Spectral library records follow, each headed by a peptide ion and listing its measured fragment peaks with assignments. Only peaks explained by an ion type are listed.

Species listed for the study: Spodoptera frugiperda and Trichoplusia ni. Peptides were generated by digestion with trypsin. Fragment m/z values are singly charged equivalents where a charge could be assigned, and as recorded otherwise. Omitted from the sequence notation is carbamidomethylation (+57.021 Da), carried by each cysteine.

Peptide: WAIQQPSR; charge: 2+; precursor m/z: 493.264
157.134	43	int AI-CO
159.092	100	immonium W
175.119	41	y1
185.129	35	int AI
230.130	44	a2
258.124	65	b2
342.177	30	y3-NH3
359.203	45	y3
470.237	13	y4-NH3
487.262	24	y4
598.295	17	y5-NH3
615.321	62	y5
728.405	87	y6
799.442	86	y7
Posterior probability: 0.99

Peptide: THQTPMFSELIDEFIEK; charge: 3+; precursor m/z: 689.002
110.072	12	immonium H
120.081	100	immonium F
129.102	10	y1-H2O
130.086	7	y1-NH3
147.113	12	y1
199.071	7	int SE-H2O
201.123	11	int ID-CO
217.081	9	int SE
229.118	8	int ID
239.114	15	b2
245.077	9	int DE
258.145	13	y2-H2O
276.155	15	y2
358.162	7	int IDE
367.172	9	b3
389.241	9	y3
392.145	15	int DEF
468.221	20	b4
505.227	14	int IDEF
536.309	7	y4
665.353	8	y5
696.314	17	b6
780.375	32	y6
893.464	23	y7
912.395	12	b8-H2O
1006.549	7	y8
1041.449	10	b9-H2O
1059.451	14	b9
Posterior probability: 0.99

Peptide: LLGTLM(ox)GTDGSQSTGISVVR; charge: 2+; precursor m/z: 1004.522
175.119	36	y1
199.181	28	a2
205.065	9	int M(ox)G
227.175	25	b2
254.150	35	int LGT-H2O
261.127	9	int LM(ox)
272.160	18	int LGT
274.187	15	y2
367.234	26	b4-H2O
373.257	9	y3
385.245	15	b4
460.288	43	y4
630.394	24	y6
731.443	17	y7
818.473	34	y8
946.533	20	y9
1033.572	16	y10
1090.585	75	y11
1205.613	49	y12
1306.663	22	y13
1345.678	9	y14-H2O
1363.682	100	y14
1446.719	49	y15-CH4SO
1510.714	22	y15
1717.874	11	y18-CH4SO
Posterior probability: 0.99

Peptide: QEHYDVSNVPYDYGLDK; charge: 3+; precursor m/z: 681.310
110.072	24	immonium H
129.102	24	y1-H2O
130.086	11	y1-NH3
136.076	24	immonium Y
147.113	19	y1
202.082	12	int SN
262.140	19	y2
376.150	39	int PYD
395.167	12	b3
432.246	19	y4
449.203	13	int DYGL
595.311	31	y5
655.246	16	b5-H2O
656.232	25	b5-NH3
673.254	20	b5
710.336	24	y6
755.302	12	b6-NH3
772.325	17	b6
841.347	20	b7-H2O
873.399	26	y7
955.388	11	b8-H2O
970.452	100	y8
973.399	19	b8
Posterior probability: 0.99

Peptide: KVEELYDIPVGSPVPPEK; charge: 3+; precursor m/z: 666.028
129.102	14	y1-H2O
130.087	6	y1-NH3
136.076	26	immonium Y
147.113	12	y1
169.134	38	int PV-CO
197.129	18	int PV
201.124	11	int VE-CO
229.118	5	int VE
249.160	9	int LY-CO
254.150	8	int PVG
277.155	5	int LY
279.098	5	int YD
341.182	10	int PVGS
373.209	14	y3
392.181	5	int LYD
452.249	8	y4-H2O
470.261	100	y4
537.305	4	int PVGSPV
599.343	12	b5
762.402	5	b6
810.435	30	y8
877.430	45	b7
909.505	11	y9
990.514	25	b8
1006.557	31	y10
Posterior probability: 0.99